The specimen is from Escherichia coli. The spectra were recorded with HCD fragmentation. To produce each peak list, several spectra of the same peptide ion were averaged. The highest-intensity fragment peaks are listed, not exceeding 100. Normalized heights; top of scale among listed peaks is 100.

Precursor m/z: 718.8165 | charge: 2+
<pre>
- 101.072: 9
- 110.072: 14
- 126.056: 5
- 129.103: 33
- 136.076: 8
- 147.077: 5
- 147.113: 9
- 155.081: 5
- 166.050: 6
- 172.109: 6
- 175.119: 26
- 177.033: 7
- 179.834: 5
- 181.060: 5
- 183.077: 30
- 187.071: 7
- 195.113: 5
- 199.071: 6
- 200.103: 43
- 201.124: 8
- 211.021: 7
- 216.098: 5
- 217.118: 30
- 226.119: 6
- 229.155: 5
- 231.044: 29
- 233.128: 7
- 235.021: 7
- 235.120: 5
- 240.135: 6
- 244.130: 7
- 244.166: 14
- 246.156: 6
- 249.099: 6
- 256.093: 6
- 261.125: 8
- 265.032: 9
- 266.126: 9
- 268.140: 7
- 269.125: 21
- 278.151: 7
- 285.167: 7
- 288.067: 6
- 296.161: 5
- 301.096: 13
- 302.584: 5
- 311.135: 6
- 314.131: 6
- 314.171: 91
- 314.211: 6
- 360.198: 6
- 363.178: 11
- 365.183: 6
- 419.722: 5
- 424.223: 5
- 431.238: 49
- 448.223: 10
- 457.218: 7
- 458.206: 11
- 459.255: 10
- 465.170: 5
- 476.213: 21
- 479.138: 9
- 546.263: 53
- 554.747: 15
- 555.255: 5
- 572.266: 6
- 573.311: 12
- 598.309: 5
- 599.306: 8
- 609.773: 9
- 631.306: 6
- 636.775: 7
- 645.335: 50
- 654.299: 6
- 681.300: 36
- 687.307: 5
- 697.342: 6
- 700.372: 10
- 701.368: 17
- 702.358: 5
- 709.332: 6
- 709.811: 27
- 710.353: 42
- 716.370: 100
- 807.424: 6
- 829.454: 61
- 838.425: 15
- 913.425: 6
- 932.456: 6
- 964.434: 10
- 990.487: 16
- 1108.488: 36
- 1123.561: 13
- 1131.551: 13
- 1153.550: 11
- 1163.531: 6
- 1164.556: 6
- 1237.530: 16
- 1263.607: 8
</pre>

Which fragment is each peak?
101.072 (Imm-Q), 172.109 (a2), 175.119 (y1), 183.077 (b2-NH3), 200.103 (b2), 246.156 (y2), 360.198 (y3), 431.238 (y4), 546.263 (y5), 645.335 (y6), 709.811 (parent-H2O 2+), 716.370 (y7), 829.454 (y8), 1237.530 (y9)

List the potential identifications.
AQC(+305.07)LAVDANAR, probability 99%